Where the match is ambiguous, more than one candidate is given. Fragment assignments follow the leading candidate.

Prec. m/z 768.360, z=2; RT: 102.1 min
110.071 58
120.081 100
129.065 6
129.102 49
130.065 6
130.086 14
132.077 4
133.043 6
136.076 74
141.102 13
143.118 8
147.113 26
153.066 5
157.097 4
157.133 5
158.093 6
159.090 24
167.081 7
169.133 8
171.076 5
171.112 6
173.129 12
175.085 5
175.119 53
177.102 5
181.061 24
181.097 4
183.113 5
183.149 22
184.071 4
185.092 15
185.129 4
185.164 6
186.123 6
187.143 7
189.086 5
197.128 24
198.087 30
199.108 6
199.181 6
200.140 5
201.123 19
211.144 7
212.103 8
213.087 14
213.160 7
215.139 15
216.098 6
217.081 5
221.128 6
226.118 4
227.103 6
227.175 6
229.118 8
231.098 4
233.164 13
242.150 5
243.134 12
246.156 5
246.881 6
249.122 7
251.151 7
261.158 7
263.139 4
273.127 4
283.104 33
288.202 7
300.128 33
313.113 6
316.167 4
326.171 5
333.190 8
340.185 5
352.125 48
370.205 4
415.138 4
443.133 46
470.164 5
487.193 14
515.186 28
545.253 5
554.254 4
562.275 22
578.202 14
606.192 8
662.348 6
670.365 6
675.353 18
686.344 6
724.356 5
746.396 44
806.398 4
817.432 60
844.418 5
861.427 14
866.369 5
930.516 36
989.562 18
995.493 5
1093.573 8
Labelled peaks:
m/z 175.119: y(1)
m/z 288.202: y(2)
m/z 562.275: y(4)
m/z 675.353: y(5)
m/z 746.396: y(6)
m/z 817.432: y(7)
m/z 930.516: y(8)
m/z 1093.573: y(9)
m/z 283.104: b(3)
m/z 443.133: b(4)
m/z 606.192: b(5)
m/z 158.093: y(1)-NH3
m/z 545.253: y(4)-NH3
m/z 415.138: a(4)
m/z 578.202: a(5)
m/z 370.205: int(AALN)
m/z 133.043: imm(C(cam))
m/z 136.076: imm(Y)
Assignment: [Gln->pyro-Glu]-QGNC[Carbamidomethyl]YLAALNC[Carbamidomethyl]LR
Estimated confidence: 0.99
Calculated mass: 1534.7021 Da | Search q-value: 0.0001 | Taxon: Homo sapiens | Measured neutral mass: 1534.705 Da

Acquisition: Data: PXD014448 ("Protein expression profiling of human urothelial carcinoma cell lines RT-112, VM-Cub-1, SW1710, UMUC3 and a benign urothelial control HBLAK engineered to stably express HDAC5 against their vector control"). The sample originates from Homo sapiens. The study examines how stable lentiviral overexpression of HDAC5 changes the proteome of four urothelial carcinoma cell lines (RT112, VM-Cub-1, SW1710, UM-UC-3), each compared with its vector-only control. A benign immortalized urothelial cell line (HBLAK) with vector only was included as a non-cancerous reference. Sample details: strain: VM-CUB-1; material: cultured cells; genotype: empty vector control; health: urothelial carcinoma; medium: DMEM GlutaMAX with 10% fetal calf serum. Proteolytic enzyme: trypsin. The peptide ions were fragmented by HCD; the mass spectrometer was Q Exactive.